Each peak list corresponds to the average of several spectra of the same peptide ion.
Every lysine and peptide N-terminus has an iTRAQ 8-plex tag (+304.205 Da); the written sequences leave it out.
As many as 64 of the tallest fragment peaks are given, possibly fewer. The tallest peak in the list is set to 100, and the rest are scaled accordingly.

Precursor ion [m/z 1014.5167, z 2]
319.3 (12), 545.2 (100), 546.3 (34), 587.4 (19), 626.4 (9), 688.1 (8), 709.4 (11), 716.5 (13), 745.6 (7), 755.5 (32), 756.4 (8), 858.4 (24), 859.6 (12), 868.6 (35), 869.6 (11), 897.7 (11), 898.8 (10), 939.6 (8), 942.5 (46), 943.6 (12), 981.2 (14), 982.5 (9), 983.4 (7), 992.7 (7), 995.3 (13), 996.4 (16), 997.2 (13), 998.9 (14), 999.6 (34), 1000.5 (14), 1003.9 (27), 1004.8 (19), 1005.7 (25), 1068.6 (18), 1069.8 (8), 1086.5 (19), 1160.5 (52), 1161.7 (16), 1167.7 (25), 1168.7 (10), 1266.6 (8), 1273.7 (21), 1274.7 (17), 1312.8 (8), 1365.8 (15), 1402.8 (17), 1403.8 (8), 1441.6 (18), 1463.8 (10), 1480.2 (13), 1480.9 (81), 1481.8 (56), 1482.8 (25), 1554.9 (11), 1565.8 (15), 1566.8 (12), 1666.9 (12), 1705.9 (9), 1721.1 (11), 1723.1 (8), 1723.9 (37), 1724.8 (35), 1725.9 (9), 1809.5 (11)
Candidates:
  GTYEIMSPEEIGLER 99%
Mods: only the fixed ones | Share of listed intensity explained: 41% | Bond coverage: 10 of 14 | From protein: 2-isopropylmalate synthase 2, chloroplastic (IPMS2, Q9C550) | Protein positions: 402-416 | Order taken from the database: P8-E9, G12-R15
Assignments: 587.4 (y5); 626.4 (b3); 716.5 (y6); 755.5 (b4); 756.4 (b4 iso1); 868.6 (b5); 869.6 (b5 iso1); 942.5 (y8); 943.6 (y8 iso1); 999.6 (b6); 1000.5 (b6 iso1); 1005.7 (precursor-H2O^2); 1068.6 (b7-H2O); 1069.8 (b7-H2O iso1); 1086.5 (b7); 1160.5 (y10); 1161.7 (y10 iso1); 1273.7 (y11); 1274.7 (y11 iso1); 1312.8 (b9); 1402.8 (y12); 1403.8 (y12 iso1); 1441.6 (b10); 1554.9 (b11); 1565.8 (y13); 1566.8 (y13 iso1); 1666.9 (y14)

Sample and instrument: The specimen is from Arabidopsis thaliana. How were the ions fragmented? By CID. Fragments were measured at unit resolution, so match them within 0.5 m/z.